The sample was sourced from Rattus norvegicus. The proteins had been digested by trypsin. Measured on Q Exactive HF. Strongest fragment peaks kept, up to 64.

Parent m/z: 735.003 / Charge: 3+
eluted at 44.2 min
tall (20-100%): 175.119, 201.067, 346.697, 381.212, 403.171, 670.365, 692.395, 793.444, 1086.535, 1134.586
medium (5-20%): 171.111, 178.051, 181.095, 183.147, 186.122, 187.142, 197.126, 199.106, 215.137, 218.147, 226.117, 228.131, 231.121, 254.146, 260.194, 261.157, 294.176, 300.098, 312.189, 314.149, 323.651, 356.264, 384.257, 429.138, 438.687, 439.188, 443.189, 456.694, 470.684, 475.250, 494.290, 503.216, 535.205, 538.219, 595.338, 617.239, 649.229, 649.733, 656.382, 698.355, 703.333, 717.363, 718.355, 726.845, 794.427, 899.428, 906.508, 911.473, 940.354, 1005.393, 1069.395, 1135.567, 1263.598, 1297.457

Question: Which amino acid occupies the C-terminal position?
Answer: Lysine (K).

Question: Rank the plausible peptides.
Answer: KHNNC[+125.0477]M[+15.9949]AEC[+125.0477]LTPTIYAK (confidence 0.99)

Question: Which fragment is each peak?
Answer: y6 = 692.395; y7 = 793.444; y3 = 381.212; y9 = 1134.586; y6(2+) = 346.697; b8 = 1069.395; b8(2+) = 535.205; b9(2+)+i = 649.733; int LTP-H2O = 294.176; y8 = 906.508; y2 = 218.147; int LTP = 312.189; b9(2+) = 649.229; b7 = 940.354; y5 = 595.338; y4 = 494.290; b7(2+) = 470.684; int PTIY = 475.250; b9 = 1297.457; y10 = 1263.598; int C[+125.0477]LT = 443.189; int AEC[+125.0477] = 429.138

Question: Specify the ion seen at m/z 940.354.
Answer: The ion observed at m/z 940.354 is b7. It represents the first 7 residues (KHNNCMA), charge 1+.

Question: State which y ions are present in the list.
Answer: y2, y3, y4, y5, y6, y7, y8, y9 and y10.